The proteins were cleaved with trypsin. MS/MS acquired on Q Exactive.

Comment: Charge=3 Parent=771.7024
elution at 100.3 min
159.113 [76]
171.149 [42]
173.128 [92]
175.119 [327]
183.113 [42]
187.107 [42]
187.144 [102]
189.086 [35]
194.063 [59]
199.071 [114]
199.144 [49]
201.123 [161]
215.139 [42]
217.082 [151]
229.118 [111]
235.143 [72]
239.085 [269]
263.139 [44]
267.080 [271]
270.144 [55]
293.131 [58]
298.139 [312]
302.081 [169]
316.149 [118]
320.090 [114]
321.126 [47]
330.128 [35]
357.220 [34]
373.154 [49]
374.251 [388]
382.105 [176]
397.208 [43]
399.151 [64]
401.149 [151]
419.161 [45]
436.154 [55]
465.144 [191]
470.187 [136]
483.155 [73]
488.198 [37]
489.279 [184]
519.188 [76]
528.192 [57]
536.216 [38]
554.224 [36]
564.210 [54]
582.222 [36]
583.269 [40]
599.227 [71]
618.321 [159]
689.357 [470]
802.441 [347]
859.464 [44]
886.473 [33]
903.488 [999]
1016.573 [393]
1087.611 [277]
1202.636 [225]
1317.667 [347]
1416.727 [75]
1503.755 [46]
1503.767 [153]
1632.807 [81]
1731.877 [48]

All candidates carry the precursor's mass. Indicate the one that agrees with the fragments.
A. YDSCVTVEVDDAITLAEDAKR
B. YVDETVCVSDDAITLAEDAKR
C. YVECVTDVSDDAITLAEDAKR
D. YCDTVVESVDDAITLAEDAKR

D, peptide YCDTVVESVDDAITLAEDAKR. For the b and y ions, the match counts are 12 for A, 13 for B, 13 for C and 19 for D.

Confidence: 0.99
Identified fragments: 175.12 = y1, 374.25 = y3, 489.28 = y4, 618.32 = y5, 689.36 = y6, 802.44 = y7, 903.49 = y8, 1016.57 = y9, 1087.61 = y10, 1202.64 = y11, 1317.67 = y12, 1416.73 = y13, 1503.77 = y14, 1632.81 = y15, 1731.88 = y16, 267.08 = b2, 382.11 = b3, 483.16 = b4, 582.22 = b5, 357.22 = y3-NH3, 465.14 = b4-H2O, 564.21 = b5-H2O, 239.09 = a2, 554.22 = a5, 159.11 = SV-CO internal, 171.15 = VV-CO internal, 173.13 = TV-CO internal, 183.11 = TV-H2O internal, 187.11 = SV internal, 187.14 = IT-CO internal, 189.09 = DT-CO internal, 199.07 = DT-H2O internal, 199.14 = VV internal, 201.12 = TV internal, 215.14 = IT internal, 217.08 = DT internal, 229.12 = VE internal, 298.14 = DTV-H2O internal, 302.08 = CDT-H2O internal, 316.15 = DTV internal, 320.09 = CDT internal, 330.13 = VDD internal, 419.16 = CDTV internal